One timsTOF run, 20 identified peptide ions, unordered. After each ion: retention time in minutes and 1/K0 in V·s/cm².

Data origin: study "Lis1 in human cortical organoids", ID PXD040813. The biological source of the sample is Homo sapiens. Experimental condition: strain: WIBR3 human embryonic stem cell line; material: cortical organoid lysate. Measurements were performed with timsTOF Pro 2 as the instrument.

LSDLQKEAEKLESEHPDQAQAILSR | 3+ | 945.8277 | 54.6 min | 1.003
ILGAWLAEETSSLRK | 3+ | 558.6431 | 60.8 min | 0.822
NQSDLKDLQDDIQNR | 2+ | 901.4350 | 37.5 min | 1.083
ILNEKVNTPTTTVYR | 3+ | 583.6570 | 33.1 min | 0.798
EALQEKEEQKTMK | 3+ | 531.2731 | 6.9 min | 0.777
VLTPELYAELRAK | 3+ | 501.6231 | 49.0 min | 0.789
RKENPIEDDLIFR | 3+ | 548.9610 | 50.6 min | 0.792
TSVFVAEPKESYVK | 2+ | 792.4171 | 34.7 min | 1.084
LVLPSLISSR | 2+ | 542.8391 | 59.5 min | 0.838
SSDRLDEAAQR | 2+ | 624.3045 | 7.9 min | 0.889
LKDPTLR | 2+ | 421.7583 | 10.0 min | 0.764
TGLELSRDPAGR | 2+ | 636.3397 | 21.6 min | 0.920
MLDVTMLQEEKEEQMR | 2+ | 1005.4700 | 49.2 min | 1.192
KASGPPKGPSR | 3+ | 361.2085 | 0.3 min | 0.694
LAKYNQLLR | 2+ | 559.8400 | 24.4 min | 0.891
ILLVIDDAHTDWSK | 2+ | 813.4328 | 57.1 min | 1.058
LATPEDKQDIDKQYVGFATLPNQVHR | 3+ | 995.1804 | 48.7 min | 1.147
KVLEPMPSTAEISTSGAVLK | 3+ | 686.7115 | 50.9 min | 0.986
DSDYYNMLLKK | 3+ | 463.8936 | 46.3 min | 0.728
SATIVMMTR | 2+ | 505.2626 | 31.7 min | 0.818